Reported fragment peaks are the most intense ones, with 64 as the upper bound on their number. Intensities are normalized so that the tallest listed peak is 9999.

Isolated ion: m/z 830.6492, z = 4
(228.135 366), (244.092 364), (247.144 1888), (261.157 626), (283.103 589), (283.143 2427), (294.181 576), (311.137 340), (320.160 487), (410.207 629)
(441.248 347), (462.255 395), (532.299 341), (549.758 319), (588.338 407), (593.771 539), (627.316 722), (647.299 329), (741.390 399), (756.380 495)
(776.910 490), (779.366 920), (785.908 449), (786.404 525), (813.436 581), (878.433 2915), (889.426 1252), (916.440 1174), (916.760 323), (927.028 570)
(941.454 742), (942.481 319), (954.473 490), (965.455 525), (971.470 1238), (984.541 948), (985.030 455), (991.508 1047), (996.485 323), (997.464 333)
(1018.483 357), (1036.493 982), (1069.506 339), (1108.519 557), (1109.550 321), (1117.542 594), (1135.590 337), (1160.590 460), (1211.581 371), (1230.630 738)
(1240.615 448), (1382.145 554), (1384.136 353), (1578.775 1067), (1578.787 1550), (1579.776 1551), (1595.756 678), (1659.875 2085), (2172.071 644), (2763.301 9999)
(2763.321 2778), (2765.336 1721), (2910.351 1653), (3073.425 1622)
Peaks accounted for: 294.181 -> y2; 441.248 -> y3; 627.316 -> y5; 941.454 -> y7; 1578.775 -> y13; 1211.581 -> y19++; 889.426 -> y21+++; 2763.301 -> y22; 1382.145 -> y22++; 2910.351 -> y23; 3073.425 -> y24; 247.144 -> b2; 410.207 -> b3; 1579.776 -> y13 13C
Hits: {"FVYFPDENH[Carbamidomethyl]WVLHPQNAQVWQGEFFK": "15%", "FVYFPDENHWVLH[Carbamidomethyl]PQNAQVWQGEFFK": "10%", "FVYFPDE[Carbamidomethyl]NHWVLHPQNAQVWQGEFFK": "5%", "FVYFPD[Carbamidomethyl]ENHWVLHPQNAQVWQGEFFK": "5%", "something else": "65%"}
Precursor neutral mass: 3318.568 Da

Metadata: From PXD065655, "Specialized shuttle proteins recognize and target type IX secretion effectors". The sample was sourced from Flavobacterium johnsoniae. The sample: strain: CJ1827 (streptomycin-resistant derivative of ATCC 17061); material: cell lysate; medium: Casitone Yeast Extract (CYE); extract: anti-GFP co-immunoprecipitation after DSSO cross-linking. The sample was digested using trypsin. Spectrometer: Q Exactive Plus. The peak lists were processed by MaxQuant, which moves fragments of known charge to their 1+ m/z.